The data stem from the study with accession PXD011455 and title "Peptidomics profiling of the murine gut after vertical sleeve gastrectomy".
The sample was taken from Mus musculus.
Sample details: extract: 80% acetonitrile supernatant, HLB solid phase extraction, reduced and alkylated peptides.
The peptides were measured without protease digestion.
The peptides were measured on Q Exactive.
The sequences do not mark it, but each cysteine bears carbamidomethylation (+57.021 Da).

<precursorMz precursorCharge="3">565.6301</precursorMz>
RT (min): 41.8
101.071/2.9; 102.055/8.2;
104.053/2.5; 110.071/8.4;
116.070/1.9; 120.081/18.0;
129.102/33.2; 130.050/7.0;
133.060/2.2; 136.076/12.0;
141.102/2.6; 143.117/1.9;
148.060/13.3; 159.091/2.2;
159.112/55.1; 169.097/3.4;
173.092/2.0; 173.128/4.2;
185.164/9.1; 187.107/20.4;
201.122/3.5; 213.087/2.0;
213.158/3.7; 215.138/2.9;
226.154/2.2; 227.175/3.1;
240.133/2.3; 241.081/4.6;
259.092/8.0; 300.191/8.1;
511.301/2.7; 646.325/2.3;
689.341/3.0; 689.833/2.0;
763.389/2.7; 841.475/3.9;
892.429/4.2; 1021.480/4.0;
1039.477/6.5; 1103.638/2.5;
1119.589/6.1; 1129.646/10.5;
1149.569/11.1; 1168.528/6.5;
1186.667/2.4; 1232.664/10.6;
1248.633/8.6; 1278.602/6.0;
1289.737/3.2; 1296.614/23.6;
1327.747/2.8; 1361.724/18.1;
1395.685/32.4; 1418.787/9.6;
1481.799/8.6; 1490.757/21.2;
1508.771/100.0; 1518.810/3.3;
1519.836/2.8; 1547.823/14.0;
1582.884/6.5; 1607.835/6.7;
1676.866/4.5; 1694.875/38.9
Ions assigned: 148.060 is y1 +E, 1039.477 is y8, 1168.528 is y9 +E, 1296.614 is y10 +K, 1395.685 is y11 +V, 1508.771 is y12 +L, 1607.835 is y13 +V, 187.107 is b2 +SV, 300.191 is b3 +L, 1289.737 is b11, 1418.787 is b12 +E, 1547.823 is b13 +E, 130.050 is y1-18, 259.092 is y2-18, 1021.480 is y8-18, 1278.602 is y10-18, 689.341 is y11-18^2, 689.833 is y11-17^2, 1490.757 is y12-18, 169.097 is b2-18, 159.112 is a2, 1694.875 is p, 185.164 is VL-28 internal, 213.158 is VL internal, 102.055 is imm E, 104.053 is imm M, 120.081 is imm F
Candidate: SVLVKEMRKAFEEE 0.99
Molecular formula: C74H123N19O24S; Theoretical neutral mass: 1693.8709 Da; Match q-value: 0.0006; Source protein: Chitinase-like protein 3 (Chil3, O35744); Protein positions: 156-169; Neutral mass: 1693.868 Da; Order taken from the database: M7-F11